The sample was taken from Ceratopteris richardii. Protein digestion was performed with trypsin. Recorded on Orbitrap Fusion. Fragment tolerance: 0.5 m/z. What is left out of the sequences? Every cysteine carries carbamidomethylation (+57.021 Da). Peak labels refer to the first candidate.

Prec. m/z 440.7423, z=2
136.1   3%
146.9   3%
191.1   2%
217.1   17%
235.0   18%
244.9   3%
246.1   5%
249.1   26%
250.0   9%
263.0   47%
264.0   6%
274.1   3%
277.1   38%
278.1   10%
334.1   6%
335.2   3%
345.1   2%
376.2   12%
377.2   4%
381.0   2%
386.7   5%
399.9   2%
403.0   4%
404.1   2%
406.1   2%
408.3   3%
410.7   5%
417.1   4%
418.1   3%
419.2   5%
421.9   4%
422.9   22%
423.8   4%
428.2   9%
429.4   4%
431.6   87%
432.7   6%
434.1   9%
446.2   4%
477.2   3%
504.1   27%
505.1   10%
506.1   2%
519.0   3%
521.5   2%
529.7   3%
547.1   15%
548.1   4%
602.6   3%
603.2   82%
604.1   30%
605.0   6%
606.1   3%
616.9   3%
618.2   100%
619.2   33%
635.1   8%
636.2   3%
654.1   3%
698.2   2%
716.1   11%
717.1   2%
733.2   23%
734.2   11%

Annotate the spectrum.
- y(1) +K, 146.9
- y(2) +V, 246.1
- y(3) +V, 345.1
- y(5) +TT, 547.1
- y(6) +A, 618.2
- y(7) +D, 733.2
- b(2) +FD, 263.0
- b(3) +A, 334.1
- b(6) +TTV, 635.1
- b(7) +V, 734.2
- b(2)-H2O, 244.9
- a(2), 235.0
- b(7)-H2O or y(7)-NH3, 716.1
- prec-H2O^2, 431.6
- y(5) isotope, 548.1
- y(6) isotope, 619.2
- b(6) isotope, 636.2

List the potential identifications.
FDATTVVK
Chance of being right: 0.99